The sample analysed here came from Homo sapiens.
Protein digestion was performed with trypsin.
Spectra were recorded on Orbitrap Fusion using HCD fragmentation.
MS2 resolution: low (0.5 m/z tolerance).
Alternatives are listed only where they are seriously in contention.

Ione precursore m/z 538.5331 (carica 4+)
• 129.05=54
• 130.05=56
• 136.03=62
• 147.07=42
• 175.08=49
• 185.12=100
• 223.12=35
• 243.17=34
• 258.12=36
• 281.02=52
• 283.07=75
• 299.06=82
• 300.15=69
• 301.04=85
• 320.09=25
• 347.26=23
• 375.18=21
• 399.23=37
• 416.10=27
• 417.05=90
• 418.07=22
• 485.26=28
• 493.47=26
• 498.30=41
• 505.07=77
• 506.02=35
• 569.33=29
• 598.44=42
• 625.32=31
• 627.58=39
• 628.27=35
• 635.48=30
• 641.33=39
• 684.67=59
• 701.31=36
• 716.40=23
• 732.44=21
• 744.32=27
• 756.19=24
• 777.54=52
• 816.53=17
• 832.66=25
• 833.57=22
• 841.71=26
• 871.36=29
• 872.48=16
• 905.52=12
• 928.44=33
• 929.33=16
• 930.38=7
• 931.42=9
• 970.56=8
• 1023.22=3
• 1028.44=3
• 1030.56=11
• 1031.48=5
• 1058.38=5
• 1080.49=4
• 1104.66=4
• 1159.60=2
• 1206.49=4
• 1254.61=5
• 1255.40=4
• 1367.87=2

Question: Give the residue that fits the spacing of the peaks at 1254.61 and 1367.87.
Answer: Subtraction gives 113.26, which matches the residue mass of leucine or isoleucine (L/I) (113.08).

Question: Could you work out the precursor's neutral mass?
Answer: 2150.103 Da, obtained as 4 × (m/z − 1.00728).

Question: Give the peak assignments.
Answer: y1 +R at 175.08 | y3 +NK at 417.05 | y8 at 1030.56 | y10 +SH at 1254.61 | y10^2 at 627.58 | y11 +I at 1367.87 | y12^2 +W at 777.54 | y13^2 +Q at 841.71 | y14^2 +Q at 905.52 | b5 at 598.44 | y3-H2O at 399.23 | y13-H2O^2 at 832.66 | b9-NH3 at 1104.66 | a2 at 185.12 | y11^2 or y16^3 at 684.67 | y3+i at 418.07 | y8+i at 1031.48

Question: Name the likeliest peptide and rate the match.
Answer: VLEQQWISHTFDHINKR (prob. 99%)